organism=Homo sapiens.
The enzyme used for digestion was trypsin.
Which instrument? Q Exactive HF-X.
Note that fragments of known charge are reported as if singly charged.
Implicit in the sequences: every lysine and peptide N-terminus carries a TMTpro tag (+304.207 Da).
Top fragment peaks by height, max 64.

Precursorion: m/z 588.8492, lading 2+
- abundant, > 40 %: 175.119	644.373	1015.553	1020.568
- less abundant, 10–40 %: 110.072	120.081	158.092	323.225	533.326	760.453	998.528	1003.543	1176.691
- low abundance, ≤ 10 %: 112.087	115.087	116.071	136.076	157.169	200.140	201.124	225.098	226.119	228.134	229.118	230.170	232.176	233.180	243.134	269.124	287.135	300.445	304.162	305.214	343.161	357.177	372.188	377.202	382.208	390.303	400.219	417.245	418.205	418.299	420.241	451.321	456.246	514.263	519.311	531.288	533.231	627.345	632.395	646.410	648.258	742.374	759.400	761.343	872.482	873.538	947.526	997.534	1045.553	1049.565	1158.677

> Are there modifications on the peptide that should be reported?
No, none to report.

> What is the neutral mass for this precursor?
1175.684 Da, the result of (m/z minus 1.00728) times 2.

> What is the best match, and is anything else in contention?
LDINLER, secure

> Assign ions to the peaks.
112.09  imm. R-NH3
158.09  y1-NH3
175.12  y1
287.14  y2-NH3
304.16  y2
305.21  tag ion
343.16  int. DIN
357.18  int. NLE
390.30  a1
400.22  y3-NH3
417.25  y3
418.30  b1
456.25  int. DINL
514.26  y4-NH3
531.29  y4
533.33  b2
627.35  y5-NH3
644.37  y5
646.41  b3
742.37  y6-NH3
759.40  y6
760.45  b4
873.54  b5
1176.69  parent

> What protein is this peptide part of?
Coiled-coil domain-containing protein 90B, mitochondrial (CCDC90B, Q9GZT6), residues 168 to 174.

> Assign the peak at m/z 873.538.
You are looking at b5 at m/z 873.538, which corresponds to the first 5 residues (LDINL), charge 1+.

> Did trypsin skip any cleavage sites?
Missed cleavages: none.

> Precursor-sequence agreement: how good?
The error is +0.3 ppm relative to the theoretical m/z of 588.8490.